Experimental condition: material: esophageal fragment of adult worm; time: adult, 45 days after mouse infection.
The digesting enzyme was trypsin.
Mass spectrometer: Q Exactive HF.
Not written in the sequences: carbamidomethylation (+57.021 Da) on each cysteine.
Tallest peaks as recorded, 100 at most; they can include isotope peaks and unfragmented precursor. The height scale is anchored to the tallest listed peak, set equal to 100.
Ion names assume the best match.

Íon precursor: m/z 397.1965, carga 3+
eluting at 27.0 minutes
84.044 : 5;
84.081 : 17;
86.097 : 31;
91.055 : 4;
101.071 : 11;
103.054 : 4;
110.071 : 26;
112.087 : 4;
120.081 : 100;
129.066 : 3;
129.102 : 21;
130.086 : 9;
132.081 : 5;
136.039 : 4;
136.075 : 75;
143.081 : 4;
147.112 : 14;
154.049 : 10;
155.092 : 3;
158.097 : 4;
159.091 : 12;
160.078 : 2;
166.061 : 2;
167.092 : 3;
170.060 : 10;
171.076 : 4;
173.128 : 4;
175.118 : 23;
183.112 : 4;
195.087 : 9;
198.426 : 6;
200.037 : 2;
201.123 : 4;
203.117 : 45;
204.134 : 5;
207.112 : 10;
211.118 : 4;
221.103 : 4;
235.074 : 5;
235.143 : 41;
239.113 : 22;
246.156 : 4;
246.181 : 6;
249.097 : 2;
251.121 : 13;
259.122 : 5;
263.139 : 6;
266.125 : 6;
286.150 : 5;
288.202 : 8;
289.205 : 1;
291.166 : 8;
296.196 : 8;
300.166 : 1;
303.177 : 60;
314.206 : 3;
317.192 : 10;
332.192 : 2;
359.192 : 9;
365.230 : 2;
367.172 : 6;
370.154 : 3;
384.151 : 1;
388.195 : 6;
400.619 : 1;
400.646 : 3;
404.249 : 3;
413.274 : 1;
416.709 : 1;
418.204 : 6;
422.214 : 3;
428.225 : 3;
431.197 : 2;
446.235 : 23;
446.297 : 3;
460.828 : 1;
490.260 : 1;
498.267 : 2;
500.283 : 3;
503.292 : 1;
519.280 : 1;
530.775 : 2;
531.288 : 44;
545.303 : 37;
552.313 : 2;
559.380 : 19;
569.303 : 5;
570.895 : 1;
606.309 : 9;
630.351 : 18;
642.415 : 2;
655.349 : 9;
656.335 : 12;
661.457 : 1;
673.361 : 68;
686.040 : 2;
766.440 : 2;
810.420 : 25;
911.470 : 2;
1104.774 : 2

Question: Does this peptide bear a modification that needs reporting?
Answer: None.

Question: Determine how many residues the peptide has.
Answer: 10 residues.

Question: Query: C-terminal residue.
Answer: Arginine (R)

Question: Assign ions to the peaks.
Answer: imm(E-H2O) = 84.04 | imm(Q) = 101.07 | imm(H) = 110.07 | imm(R-NH3) = 112.09 | imm(F) = 120.08 | y1 = 175.12 | y2 = 246.16 | a2 = 251.12 | y3-NH3 = 300.17 | y3 = 317.19 | internal THQ = 367.17 | internal MTH = 370.15 | y4-H2O = 428.23 | y4 = 446.24 | y5 = 545.30 | y6-H2O = 655.35 | y6-NH3 = 656.34 | y6 = 673.36 | y7 = 810.42 | y8 = 911.47

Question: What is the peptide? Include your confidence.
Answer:
  FMTHQVEAAR - 99%
Likely co-fragmented peptide: WSDISGK [z=2] - y1 = 147.11 | y2 = 204.13 | y3 = 291.17 | y4 = 404.25 | y5 = 519.28 | y6 = 606.31